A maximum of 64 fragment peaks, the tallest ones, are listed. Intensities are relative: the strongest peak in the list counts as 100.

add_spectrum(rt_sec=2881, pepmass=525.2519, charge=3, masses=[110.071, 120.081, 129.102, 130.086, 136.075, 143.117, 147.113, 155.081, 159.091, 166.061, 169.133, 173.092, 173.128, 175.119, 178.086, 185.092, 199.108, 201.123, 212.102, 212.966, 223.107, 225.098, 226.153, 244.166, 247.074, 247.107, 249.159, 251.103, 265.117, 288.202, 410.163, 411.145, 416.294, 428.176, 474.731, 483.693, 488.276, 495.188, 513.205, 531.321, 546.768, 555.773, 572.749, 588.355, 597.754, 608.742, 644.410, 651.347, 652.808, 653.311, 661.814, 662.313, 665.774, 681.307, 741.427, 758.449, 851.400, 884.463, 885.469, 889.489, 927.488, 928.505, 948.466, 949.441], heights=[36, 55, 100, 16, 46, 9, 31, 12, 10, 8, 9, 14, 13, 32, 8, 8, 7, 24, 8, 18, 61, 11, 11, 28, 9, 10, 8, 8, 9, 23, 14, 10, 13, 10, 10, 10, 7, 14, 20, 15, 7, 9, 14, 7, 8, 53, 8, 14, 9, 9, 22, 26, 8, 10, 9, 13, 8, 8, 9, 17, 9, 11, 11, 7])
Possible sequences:
  HSSNSLPGLMM[Oxidation]DLR, probability 0.50
  HSSNSLPGLM[Oxidation]MDLR, probability 0.50
The doubt is over which residue is modified.
Protein match: Vacuolar protein sorting-associated protein 45 (VPS45, A4FUX9); Protein's organism: Bos taurus; Neutral mass: 1572.734 Da
Fragment matches, taking the likeliest candidate:
175.119  y1 +R
288.202  y2 +L
681.307  y5 +MM[Oxidation]D
948.466  y8 +PGL
474.731  y8²⁺
225.098  b2 +HS
513.205  b5 +SNS
884.463  y8-CH4SO
495.188  b5-H2O
110.071  immonium H
885.469  y8-CH4SO M+1

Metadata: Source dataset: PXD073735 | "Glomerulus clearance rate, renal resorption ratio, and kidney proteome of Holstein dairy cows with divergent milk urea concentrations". The specimen is from Bos taurus. Proteolytic enzyme: trypsin. MS used: Q Exactive HF.